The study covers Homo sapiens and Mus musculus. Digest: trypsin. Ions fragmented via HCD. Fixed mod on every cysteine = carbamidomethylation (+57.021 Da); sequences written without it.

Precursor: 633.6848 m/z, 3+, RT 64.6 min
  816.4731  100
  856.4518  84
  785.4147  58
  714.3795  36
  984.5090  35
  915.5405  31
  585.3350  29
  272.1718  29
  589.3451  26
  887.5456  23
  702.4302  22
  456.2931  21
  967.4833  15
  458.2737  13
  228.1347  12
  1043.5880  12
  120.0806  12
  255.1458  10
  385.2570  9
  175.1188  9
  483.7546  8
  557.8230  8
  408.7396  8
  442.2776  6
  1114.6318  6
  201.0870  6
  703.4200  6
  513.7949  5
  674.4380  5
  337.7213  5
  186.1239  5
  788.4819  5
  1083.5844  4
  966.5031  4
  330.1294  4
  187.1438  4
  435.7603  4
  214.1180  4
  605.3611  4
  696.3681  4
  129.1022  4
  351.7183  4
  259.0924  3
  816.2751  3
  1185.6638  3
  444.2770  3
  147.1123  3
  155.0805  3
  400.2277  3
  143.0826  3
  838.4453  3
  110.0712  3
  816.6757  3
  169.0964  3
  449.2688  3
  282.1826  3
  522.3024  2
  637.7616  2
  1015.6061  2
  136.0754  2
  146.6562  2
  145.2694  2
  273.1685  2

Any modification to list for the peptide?
No, none.

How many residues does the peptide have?
17 amino acid residues.

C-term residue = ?
That is arginine (R).

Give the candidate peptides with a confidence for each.
TRLAFLNVQAAEEALPR
P(correct): 99%
Could also be: n/a

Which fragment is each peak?
175.12 (y1); 272.17 (y2); 385.26 (y3); 456.29 (y4); 585.34 (y5); 714.38 (y6); 785.41 (y7); 856.45 (y8); 984.51 (y9); 1083.58 (y10); 186.12 (b3++); 442.28 (b4); 589.35 (b5); 702.43 (b6); 351.72 (b6++); 816.47 (b7); 408.74 (b7++); 915.54 (b8); 458.27 (b8++); 522.30 (b9++); 1114.63 (b10); 557.82 (b10++); 1185.66 (b11); 255.15 (y2-NH3); 696.37 (y6-H2O); 838.45 (y8-H2O); 966.50 (y9-H2O); 967.48 (y9-NH3); 483.75 (y9-H2O++); 400.23 (b7-NH3++); 449.27 (b8-H2O++); 513.79 (b9-NH3++); 674.44 (a6); 788.48 (a7); 887.55 (a8); 143.08 (int(AA)); 201.09 (int(AE)); 214.12 (int(NV)); 228.13 (int(LN)); 259.09 (int(EE)); 282.18 (int(ALP)); 330.13 (int(AEE)); 120.08 (imm. F)

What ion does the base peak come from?
For m/z 816.4731, the assignment is b7: the first 7 residues (TRLAFLN), charge 1+.